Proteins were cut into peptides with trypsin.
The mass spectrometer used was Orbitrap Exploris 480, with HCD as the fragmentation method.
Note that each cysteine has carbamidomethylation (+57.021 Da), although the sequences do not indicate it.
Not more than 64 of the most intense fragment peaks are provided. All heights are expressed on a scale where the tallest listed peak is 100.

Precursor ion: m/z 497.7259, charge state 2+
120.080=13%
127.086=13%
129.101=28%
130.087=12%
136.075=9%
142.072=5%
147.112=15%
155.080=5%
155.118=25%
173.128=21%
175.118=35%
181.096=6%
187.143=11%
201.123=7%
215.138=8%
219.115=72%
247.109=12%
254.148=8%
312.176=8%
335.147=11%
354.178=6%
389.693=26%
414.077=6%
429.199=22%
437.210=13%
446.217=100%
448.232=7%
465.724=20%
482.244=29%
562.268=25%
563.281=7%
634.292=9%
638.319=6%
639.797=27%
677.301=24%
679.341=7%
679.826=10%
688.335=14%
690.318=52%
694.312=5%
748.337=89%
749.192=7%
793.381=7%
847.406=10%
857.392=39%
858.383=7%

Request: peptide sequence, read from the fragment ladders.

The neutral mass of the precursor (m/z 497.7259, 2+) is 993.437 Da.

y series, C-terminal residue first, counted from water plus a proton (19.018):
y1 175.118: +156.100 = R
y2 335.147: +160.029 = C(+57.02)
y3 448.232: +113.085 = L/I
y4 562.268: +114.036 = N
y5 677.301: +115.033 = D
y6 748.337: +71.036 = A
y7 847.406: +99.069 = V
Last y ion to MH+: 147.04 = M(+15.99)

The matching sequence is M(+15.99)VADNLCR, which has a calculated mass of 993.437 Da. The mass differences alone cannot distinguish L from I.

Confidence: near certain
Peak identities: 175.118: y(1); 219.115: a(2); 247.109: b(2); 254.148: b(3)-CH4SO; 335.147: y(2); 448.232: y(3); 465.724: p-CH4SO^2+; 562.268: y(4); 677.301: y(5); 748.337: y(6); 847.406: y(7)